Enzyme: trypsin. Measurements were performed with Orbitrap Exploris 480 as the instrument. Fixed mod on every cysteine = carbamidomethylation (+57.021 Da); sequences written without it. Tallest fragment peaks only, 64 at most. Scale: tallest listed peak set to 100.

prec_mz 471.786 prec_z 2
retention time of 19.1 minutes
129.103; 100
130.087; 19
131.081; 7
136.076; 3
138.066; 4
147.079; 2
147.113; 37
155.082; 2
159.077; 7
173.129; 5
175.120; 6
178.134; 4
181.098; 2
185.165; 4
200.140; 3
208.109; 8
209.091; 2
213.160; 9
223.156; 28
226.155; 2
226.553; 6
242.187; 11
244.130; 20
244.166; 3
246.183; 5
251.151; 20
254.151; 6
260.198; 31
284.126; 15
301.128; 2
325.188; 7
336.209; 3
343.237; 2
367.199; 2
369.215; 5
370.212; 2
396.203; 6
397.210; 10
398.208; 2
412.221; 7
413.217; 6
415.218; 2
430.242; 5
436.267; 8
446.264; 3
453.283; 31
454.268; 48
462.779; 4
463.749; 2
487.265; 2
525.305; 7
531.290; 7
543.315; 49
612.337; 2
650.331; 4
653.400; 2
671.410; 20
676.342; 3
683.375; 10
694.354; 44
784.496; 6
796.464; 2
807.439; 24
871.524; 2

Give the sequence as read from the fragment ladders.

The precursor ion at m/z 471.786 carries charge 2+, so its neutral mass is 941.557 Da.

Take water plus a proton (19.018) as the start and read the y series from the C-terminus:
y1 147.113: +128.095 = K
y2 260.198: +113.085 = L/I
y ion 446.264: +186.066 = possibly W, or A + D, or E + G
y ion 543.315: +97.051 = P
y ion 671.410: +128.095 = K
y ion 784.496: +113.086 = L/I
y ion 871.524: +87.028 = S
Going from the last y ion to the whole peptide (MH+): 71.04 = A

b-ion series, N-terminus onward, starting at 1.007 (a proton):
b2 159.077: +158.070 = possibly A + S, or G + T
b ion 683.375: +524.298 = an unread stretch
b ion 796.464: +113.089 = L/I
Final b -> MH+ less water: 128.09 = K

Combined: ASLKP[186.066]LK. These steps give only the mass of each gap. Read L as L or I.

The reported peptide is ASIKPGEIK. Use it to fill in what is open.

186.066 = GE (calculated 186.064)
Whole peptide: calculated 941.555 Da, measured 941.557.

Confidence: confident, 99%
Annotation: 129.103 [y(1)-H2O] | 543.315 [y(5)] | 147.113 [y(1)] | 260.198 [y(2)] | 671.410 [y(6)] | 130.087 [y(1)-NH3] | 284.126 [int. PGE] | 242.187 [y(2)-H2O] | 397.210 [int. PGEI] | 683.375 [b(7)] | 436.267 [y(8) 2+] | 525.305 [y(5)-H2O] | 159.077 [b(2)] | 412.221 [int. KPGE] | 131.081 [a(2)] | 784.496 [y(7)] | 254.151 [b(3)-H2O] | 462.779 [parent-H2O 2+] | 244.166 [a(3)] | 336.209 [y(6) 2+] | 446.264 [y(4)] | 871.524 [y(8)] | 653.400 [y(6)-H2O] | 796.464 [b(8)]